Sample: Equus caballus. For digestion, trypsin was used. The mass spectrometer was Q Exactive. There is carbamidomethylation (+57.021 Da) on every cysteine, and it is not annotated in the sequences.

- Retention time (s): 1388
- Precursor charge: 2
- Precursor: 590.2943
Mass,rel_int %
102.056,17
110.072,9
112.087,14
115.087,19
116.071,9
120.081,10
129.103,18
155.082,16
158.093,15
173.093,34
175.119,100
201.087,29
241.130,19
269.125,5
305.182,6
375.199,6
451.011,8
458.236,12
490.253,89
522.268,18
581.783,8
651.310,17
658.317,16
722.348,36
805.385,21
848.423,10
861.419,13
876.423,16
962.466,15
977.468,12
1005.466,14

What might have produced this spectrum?
AETRAEFAER
Reliability: secure, 99%
Alternative assignments: -

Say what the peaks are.
| m/z | ion |
|---|---|
| 102.056 | immonium E |
| 112.087 | immonium R-17 |
| 120.081 | immonium F |
| 158.093 | y1-17 |
| 173.093 | a2 |
| 175.119 | y1 |
| 201.087 | b2 |
| 375.199 | y3 |
| 458.236 | b4 |
| 490.253 | y8^2 |
| 522.268 | y4 |
| 581.783 | parent-17^2 |
| 651.310 | y5 |
| 658.317 | b6 |
| 722.348 | y6 |
| 805.385 | b7 |
| 848.423 | a8 |
| 861.419 | y7-17 |
| 876.423 | b8 |
| 962.466 | y8-17 |
| 977.468 | a9 |
| 1005.466 | b9 |

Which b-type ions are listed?
b2, b4, b6, b7, b8 and b9.